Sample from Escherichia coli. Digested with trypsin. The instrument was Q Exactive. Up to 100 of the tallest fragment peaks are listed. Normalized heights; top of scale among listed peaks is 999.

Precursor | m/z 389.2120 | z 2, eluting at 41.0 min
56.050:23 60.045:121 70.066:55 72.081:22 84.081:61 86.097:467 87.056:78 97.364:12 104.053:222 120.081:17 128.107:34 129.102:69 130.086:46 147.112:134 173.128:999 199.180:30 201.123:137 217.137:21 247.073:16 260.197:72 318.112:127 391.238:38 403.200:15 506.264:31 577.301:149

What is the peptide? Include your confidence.
SLADMIK, firm

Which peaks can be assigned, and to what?
173.128 (a2); 86.097 (L/I immonium); 104.053 (M immonium); 577.301 (y5); 201.123 (b2); 147.112 (y1); 318.112 (internal ADM); 60.045 (a1); 260.197 (y2); 129.102 (y1-H2O); 84.081 (K-NH3 immonium); 130.086 (y1-NH3); 391.238 (y3); 506.264 (y4); 247.073 (internal DM)

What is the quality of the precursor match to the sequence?
The calculated m/z is 389.2124, so the error is -1.0 ppm.

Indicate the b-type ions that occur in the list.
b2.

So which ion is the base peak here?
m/z 173.128 is labelled a2, which refers to the first 2 residues (SL), charge 1+, minus CO.

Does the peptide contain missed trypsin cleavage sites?
Zero missed sites.